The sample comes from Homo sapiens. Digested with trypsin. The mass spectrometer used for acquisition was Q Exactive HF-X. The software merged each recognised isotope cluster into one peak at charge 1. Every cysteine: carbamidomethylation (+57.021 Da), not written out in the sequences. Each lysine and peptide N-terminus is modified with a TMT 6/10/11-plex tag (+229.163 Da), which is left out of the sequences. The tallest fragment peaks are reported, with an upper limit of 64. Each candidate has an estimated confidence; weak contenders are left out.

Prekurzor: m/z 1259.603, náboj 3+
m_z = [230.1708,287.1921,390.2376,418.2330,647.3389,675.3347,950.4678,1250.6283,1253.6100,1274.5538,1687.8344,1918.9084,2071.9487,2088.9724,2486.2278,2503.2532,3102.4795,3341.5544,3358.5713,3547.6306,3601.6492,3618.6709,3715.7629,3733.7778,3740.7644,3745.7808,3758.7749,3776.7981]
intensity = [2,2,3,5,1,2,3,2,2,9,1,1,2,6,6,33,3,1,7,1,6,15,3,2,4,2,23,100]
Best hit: GMP[Oxidation]GSP[Oxidation]GGP[Oxidation]GSDGKP[Oxidation]GP[Oxidation]PGSQGESGRP[Oxidation]GPP[Oxidation]GPSGPR
Est. probability: 40%
Not ruled out: nothing close
Ions assigned: 950.4678 = y10, 1250.6283 = y13, 1918.9084 = y20, 2088.9724 = y22, 2503.2532 = y24, 3102.4795 = y31, 287.1921 = b1, 418.2330 = b2, 675.3347 = b5, 1274.5538 = b12, 2071.9487 = y22-NH3, 2486.2278 = y24-NH3, 3341.5544 = y34-H2O, 390.2376 = a2, 647.3389 = a5, 1253.6100 = precursor-H2O+++, 3776.7981 = precursor, 230.1708 = cleaved tag